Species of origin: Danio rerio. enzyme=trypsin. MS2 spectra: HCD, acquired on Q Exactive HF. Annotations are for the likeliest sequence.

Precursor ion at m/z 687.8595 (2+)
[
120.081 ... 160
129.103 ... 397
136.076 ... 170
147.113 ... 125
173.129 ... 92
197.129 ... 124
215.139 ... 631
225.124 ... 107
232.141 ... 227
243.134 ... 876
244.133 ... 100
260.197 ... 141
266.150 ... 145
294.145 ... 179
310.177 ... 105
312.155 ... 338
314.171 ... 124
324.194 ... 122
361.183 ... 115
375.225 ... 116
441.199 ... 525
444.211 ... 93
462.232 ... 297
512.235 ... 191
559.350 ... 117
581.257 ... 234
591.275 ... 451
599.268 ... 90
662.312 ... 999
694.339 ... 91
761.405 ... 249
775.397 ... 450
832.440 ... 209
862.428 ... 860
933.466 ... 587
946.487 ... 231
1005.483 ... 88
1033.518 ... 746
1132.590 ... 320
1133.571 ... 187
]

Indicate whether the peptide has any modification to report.
No, none.

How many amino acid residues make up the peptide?
Number of residues: 13.

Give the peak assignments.
260.197 -> y2 +KI | 375.225 -> y3 +D | 559.350 -> y5 +AL | 761.405 -> y7 +SD | 832.440 -> y8 +A | 946.487 -> y9 +N | 1033.518 -> y10 +S | 1132.590 -> y11 +V | 243.134 -> b2 +EL | 225.124 -> b2-H2O | 324.194 -> b3-H2O | 215.139 -> a2

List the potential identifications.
{"ELVSNASDALDKI": "99%"}

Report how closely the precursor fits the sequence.
The deviation from the calculated m/z of 687.8592 is +0.5 ppm.

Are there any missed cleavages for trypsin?
Missed cleavages: 1; C-terminal to K12.